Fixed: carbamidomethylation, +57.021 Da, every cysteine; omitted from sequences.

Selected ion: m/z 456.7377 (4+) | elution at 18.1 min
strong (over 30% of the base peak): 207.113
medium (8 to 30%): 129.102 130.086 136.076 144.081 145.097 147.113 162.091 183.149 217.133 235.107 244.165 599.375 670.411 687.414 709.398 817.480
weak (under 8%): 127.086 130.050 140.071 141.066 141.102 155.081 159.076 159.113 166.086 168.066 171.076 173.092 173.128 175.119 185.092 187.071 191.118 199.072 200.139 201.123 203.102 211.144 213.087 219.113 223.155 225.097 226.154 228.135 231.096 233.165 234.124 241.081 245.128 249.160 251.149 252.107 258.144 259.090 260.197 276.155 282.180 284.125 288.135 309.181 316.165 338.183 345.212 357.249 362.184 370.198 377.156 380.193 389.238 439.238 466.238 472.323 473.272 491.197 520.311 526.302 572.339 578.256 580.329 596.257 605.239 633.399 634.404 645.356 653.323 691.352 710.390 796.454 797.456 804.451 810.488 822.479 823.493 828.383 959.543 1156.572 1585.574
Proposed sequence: SFATEESLHLHVQTPK
Posterior probability: 0.99
Modifications: none
Formula: C81H126N22O26
Error: +0.2 ppm
Intensity explained: 43%
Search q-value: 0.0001
From protein: DNA gyrase subunit B (gyrB, A0AAE7PER4)
Taxon: Helicobacter pylori
Observed mass: 1822.922 Da
Residues whose order the peaks leave open: S1-F2, A3-E6, S7-L8
Identified fragments:
129.10,y1-H2O
130.09,y1-NH3
147.11,y1
207.11,a2
226.15,y2-H2O
228.14,y4-H2O++
235.11,b2
244.17,y2
288.14,b3-H2O
338.18,internal SLH
345.21,y3
466.24,internal HVQT
473.27,y4
572.34,y5
580.33,y10++
709.40,y6
822.48,y7
959.54,y8

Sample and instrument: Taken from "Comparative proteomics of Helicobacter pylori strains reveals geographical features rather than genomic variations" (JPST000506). Recorded for this sample: organism: Helicobacter pylori. Digestion enzyme: trypsin.